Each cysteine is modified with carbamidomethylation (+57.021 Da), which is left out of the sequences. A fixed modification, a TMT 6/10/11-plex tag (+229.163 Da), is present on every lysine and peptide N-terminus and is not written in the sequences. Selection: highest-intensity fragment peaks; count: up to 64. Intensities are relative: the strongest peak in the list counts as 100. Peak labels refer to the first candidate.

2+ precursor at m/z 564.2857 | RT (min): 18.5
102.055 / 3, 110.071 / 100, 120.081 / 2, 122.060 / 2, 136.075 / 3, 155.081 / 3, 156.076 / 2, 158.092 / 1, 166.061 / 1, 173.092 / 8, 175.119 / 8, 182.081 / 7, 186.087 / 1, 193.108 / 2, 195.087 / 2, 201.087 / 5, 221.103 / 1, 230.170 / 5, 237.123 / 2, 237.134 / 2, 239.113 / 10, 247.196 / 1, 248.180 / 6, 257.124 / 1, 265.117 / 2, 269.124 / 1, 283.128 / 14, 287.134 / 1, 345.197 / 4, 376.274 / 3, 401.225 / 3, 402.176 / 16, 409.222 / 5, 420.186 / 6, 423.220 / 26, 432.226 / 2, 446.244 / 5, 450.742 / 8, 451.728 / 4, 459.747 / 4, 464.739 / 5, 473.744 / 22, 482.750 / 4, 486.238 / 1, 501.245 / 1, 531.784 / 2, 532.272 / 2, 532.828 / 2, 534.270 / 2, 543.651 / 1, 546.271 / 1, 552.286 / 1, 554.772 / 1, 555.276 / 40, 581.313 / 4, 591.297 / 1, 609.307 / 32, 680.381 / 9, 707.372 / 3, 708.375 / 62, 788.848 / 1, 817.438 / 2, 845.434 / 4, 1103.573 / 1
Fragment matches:
ion	m/z
y1 +Y	182.081
y2 +T	283.128
y3 +H	420.186
b1 +D	345.197
b2 +T	446.244
b3 +Y	609.307
b4 +V	708.375
b5 +H	845.434
b5++	423.220
b6++ +T	473.744
y2-H2O	265.117
y3-H2O	402.176
y4-H2O	501.245
b3-H2O	591.297
b6-H2O++	464.739
a3	581.313
a4	680.381
a5	817.438
prec-H2O++	555.276
int(HT-H2O)	221.103
int(VH)	237.134
int(HT)	239.113
immonium H	110.071
immonium Y	136.075
intact tag	230.170
What it could be:
- DTYVHTY (98%)
Modifications: only the fixed ones | Molecular formula: C49[13C]4H75N10[15N]O16 | Monoisotopic mass: 1126.5498 Da | Explained intensity: 78% | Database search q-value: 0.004 | Taxon: Oceanidesulfovibrio marinus | Neutral mass: 1126.557 Da | Termini: one end was not made by the enzyme | Residues the ladder does not order: none

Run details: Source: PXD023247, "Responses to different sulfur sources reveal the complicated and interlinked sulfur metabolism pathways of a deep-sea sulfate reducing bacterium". The sample was sourced from Oceanidesulfovibrio marinus. For digestion, trypsin was used. Acquisition: HCD on Q Exactive Plus.